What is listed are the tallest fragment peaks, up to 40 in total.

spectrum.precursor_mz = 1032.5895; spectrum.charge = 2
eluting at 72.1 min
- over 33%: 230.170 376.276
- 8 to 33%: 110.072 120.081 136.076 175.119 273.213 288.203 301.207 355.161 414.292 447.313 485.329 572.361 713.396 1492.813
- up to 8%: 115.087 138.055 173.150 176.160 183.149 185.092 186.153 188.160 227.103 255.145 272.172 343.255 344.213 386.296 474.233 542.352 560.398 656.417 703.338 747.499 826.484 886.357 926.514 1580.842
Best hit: [+229.1629]-ALASPEQLAQLPSSGLPR, confident, 99%
Theoretical neutral mass: 2063.1578 Da
Share of listed intensity explained: 58%
Source protein: TSC22 domain family protein 4 (Tsc22d4, Q9EQN3)
Species: Mus musculus
Order taken from the database: P5-Q7, L8-Q10, P12-L16
What each peak is:
ion	m/z
y(1)	175.12
y(2)	272.17
y(7)	713.40
y(8)	826.48
y(14)	1492.81
b(1)	301.21
b(2)	414.29
b(3)	485.33
b(4)	572.36
b(7)	926.51
y(2)-NH3	255.15
a(1)	273.21
a(2)	386.30
internal-PEQ	355.16
intact tag	230.17

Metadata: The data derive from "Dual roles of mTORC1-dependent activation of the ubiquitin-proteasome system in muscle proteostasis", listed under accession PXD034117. Origin (species): Mus musculus. Sample conditions: material: skeletal muscle. enzyme=trypsin. Source instrument: Q Exactive HF.